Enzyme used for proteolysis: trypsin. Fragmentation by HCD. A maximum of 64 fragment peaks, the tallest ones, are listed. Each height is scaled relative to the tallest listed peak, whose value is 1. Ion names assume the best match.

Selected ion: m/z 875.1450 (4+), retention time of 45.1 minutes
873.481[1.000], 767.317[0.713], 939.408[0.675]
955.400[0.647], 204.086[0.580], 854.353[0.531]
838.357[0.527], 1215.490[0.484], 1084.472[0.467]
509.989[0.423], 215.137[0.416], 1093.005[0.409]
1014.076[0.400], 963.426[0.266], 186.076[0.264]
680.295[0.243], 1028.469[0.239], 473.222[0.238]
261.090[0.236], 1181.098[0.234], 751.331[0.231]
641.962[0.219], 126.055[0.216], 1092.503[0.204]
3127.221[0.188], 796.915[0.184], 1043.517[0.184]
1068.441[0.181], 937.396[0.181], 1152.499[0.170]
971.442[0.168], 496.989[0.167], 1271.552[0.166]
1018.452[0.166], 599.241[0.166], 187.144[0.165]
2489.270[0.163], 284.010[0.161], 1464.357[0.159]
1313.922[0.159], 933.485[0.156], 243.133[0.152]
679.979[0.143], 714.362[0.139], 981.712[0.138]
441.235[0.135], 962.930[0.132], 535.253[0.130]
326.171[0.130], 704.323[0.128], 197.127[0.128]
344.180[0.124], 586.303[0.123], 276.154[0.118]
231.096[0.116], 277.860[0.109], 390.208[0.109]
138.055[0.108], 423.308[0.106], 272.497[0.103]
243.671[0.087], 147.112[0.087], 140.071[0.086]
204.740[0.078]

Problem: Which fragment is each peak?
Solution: [(147.112, "y1+"), (187.144, "a2+"), (197.127, "b2-H2O+"), (215.137, "b2+"), (276.154, "y2+"), (326.171, "b3-H2O+"), (344.180, "b3+"), (441.235, "internal PTLE"), (473.222, "b4+"), (535.253, "y4+"), (586.303, "b5+"), (599.241, "y10-H2O++"), (714.362, "b6+"), (751.331, "y6+"), (838.357, "y7+"), (939.408, "y8+"), (962.930, "b17-NH3++"), (963.426, "b17-NH3++ isotope"), (971.442, "b17++"), (1043.517, "b9+"), (1068.441, "y9+"), (1092.503, "b19++"), (1093.005, "b19++ isotope"), (1215.490, "y10+"), (1271.552, "b22-NH3++")]

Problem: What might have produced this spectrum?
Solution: LTEELQTVENGYHDNPTLEVM[+15.9949]ETSSEMQEK, good, 90%; LTEELQTVENGYHDNPTLEVMETSSEM[+15.9949]QEK, speculative, 5%